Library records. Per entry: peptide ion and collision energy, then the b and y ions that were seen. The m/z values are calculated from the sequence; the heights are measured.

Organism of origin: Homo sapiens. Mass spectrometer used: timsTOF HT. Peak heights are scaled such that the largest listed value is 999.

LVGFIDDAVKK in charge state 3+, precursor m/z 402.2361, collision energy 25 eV
[394.729,353] <y(7)++>
[445.313,999] <y(4)>
[560.340,507] <y(5)>
[675.367,476] <y(6)>
[788.451,983] <y(7)>

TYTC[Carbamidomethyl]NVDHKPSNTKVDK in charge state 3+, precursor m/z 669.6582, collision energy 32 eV
[265.118,272] <b(2)>
[489.303,666] <y(4)>
[508.790,237] <y(9)++>
[560.248,754] <b(9)++>
[634.833,999] <y(11)++>
[741.389,473] <y(13)++>
[759.836,570] <b(13)++>
[821.404,561] <y(14)++>
[854.335,430] <b(7)>
[871.928,614] <y(15)++>
[888.479,508] <y(8)>
[953.460,587] <y(16)++>
[1016.573,675] <y(9)>

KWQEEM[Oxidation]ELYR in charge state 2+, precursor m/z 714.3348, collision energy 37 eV
[315.182,305] <b(2)>
[338.182,320] <y(2)>
[443.240,292] <b(3)>
[451.266,316] <y(3)>
[572.283,208] <b(4)>
[580.309,265] <y(4)>
[701.325,174] <b(5)>
[727.344,291] <y(5)>
[848.361,99] <b(6)>
[856.387,464] <y(6)>
[977.403,195] <b(7)>
[985.430,598] <y(7)>
[1090.487,38] <b(8)>
[1113.488,999] <y(8)>
[1253.551,80] <b(9)>
[1299.567,376] <y(9)>

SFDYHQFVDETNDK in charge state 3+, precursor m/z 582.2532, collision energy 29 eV
[235.108,64] <b(2)>
[262.140,74] <y(2)>
[350.135,113] <b(3)>
[361.154,118] <y(6)++>
[376.183,56] <y(3)>
[389.661,134] <b(6)++>
[463.196,214] <b(7)++>
[477.230,138] <y(4)>
[484.222,160] <y(8)++>
[548.251,82] <y(9)++>
[570.243,73] <b(9)++>
[606.273,151] <y(5)>
[616.781,350] <y(10)++>
[634.765,136] <b(10)++>
[650.257,114] <b(5)>
[698.312,220] <y(11)++>
[721.300,701] <y(6)>
[755.826,999] <y(12)++>
[778.315,300] <b(6)>
[820.368,316] <y(7)>
[829.360,240] <y(13)++>
[925.384,180] <b(7)>
[967.437,167] <y(8)>
[1024.452,60] <b(8)>
[1095.495,171] <y(9)>
[1139.479,98] <b(9)>
[1232.554,80] <y(10)>
[1395.618,73] <y(11)>

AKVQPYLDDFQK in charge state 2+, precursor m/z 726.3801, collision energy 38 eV
[200.139,109] <b(2)>
[275.171,108] <y(2)>
[299.208,154] <b(3)>
[422.240,64] <y(3)>
[427.266,365] <b(4)>
[524.319,67] <b(5)>
[537.267,271] <y(4)>
[652.294,304] <y(5)>
[687.382,76] <b(6)>
[765.378,280] <y(6)>
[800.466,90] <b(7)>
[915.493,52] <b(8)>
[928.441,263] <y(7)>
[1025.494,999] <y(8)>
[1030.520,209] <b(9)>
[1153.552,140] <y(9)>
[1177.589,57] <b(10)>
[1252.621,198] <y(10)>
[1305.647,64] <b(11)>

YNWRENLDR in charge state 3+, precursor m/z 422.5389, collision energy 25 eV
[290.146,687] <y(2)>
[401.712,999] <y(6)++>
[403.230,522] <y(3)>
[494.752,724] <y(7)++>
[517.273,953] <y(4)>
[551.773,706] <y(8)++>
[646.315,330] <y(5)>